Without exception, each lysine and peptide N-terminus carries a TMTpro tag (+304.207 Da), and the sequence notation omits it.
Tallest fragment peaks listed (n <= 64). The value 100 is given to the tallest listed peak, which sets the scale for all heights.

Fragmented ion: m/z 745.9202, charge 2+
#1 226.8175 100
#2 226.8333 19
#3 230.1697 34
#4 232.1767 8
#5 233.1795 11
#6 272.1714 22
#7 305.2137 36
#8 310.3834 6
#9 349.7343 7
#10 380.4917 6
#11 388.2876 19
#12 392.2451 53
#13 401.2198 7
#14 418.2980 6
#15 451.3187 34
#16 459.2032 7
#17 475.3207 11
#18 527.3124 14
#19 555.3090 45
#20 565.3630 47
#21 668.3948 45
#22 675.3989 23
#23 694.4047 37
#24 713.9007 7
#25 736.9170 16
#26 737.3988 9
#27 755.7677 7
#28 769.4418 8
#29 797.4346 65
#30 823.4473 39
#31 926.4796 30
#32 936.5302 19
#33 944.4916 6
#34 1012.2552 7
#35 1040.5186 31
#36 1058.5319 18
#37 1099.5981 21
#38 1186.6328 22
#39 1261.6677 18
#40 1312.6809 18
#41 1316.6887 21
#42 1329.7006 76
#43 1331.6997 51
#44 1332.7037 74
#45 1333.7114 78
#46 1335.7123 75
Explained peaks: 451.3187 y1 +K; 565.3630 y2 +N; 694.4047 y3 +E; 823.4473 y4 +E; 936.5302 y5 +L; 1099.5981 y6 +Y; 392.2451 b1 +S; 555.3090 b2 +Y; 668.3948 b3 +L; 797.4346 b4 +E; 926.4796 b5 +E; 1040.5186 b6 +N; 527.3124 a2; 769.4418 a4; 736.9170 precursor-18^2; 737.3988 precursor-17^2; 305.2137 tag ion
Peptide: SYLEENK
ID confidence: 99%
Elemental formula: C54[13C]14H109N11[15N]4O21 | Theoretical neutral mass: 1489.8274 Da | Precursor mass error: -1.0 ppm | Share of listed intensity explained: 42% | From protein: Hydroxymethylbilane synthase (hemC, Q6MHU0) | Species: Bdellovibrio bacteriovorus | Precursor neutral mass: 1489.826 Da | Order not shown by the fragments: none

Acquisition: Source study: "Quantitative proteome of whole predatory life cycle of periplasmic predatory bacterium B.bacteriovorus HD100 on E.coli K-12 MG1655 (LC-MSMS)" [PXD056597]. Organism of origin: Bdellovibrio bacteriovorus HD100. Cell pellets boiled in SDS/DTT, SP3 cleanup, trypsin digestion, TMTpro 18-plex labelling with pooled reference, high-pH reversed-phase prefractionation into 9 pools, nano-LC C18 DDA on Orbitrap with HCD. The proteins underwent trypsin digestion. MS used: Orbitrap Fusion Lumos.